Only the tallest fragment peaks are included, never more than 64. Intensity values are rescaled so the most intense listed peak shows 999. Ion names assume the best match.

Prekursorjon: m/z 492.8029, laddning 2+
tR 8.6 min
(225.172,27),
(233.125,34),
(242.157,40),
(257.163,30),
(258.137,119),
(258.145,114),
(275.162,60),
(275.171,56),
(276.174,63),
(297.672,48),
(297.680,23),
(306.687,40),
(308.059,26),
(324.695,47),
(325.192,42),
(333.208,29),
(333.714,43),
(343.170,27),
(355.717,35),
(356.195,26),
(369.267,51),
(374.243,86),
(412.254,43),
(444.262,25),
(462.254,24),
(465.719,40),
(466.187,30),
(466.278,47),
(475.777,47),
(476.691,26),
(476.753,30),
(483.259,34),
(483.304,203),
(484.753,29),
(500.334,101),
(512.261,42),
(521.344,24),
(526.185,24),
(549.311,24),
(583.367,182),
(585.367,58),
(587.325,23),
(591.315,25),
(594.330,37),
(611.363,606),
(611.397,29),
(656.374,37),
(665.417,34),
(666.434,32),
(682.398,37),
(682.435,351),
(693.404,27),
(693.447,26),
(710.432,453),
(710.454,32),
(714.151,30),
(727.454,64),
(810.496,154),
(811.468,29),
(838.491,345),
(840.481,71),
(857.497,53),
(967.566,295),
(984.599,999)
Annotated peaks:
m/z 275.171: y2 +QK
m/z 374.243: y3 +V
m/z 369.267: b3 +RIV
m/z 483.304: b4 +N
m/z 242.157: b4(2+)
m/z 611.363: b5 +Q
m/z 710.432: b6 +V
m/z 355.717: b6(2+)
m/z 838.491: b7 +Q
m/z 257.163: y2-18
m/z 258.145: y2-17
m/z 811.468: y7-17
m/z 466.278: b4-17
m/z 594.330: b5-17
m/z 297.672: b5-17(2+)
m/z 693.404: b6-17
m/z 583.367: a5
m/z 682.435: a6
m/z 810.496: a7
m/z 984.599: precursor
m/z 356.195: QVQ internal
ID: RIVNQVQK (confident, 99%)
Modified residues: none
Calculated monoisotopic mass: 983.5876 Da
Intensity explained: 67%
Protein match: RNA polymerase sigma factor RpoD (rpoD, Q57C32)
Location: 419-426
Species: Brucella abortus
Precursor neutral mass: 983.591 Da
Order taken from the database: R1-V3

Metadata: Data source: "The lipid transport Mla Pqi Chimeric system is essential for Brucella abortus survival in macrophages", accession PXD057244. Derived from Brucella abortus. Digestion enzyme: trypsin. Tandem mass spectra were obtained on timsTOF Pro.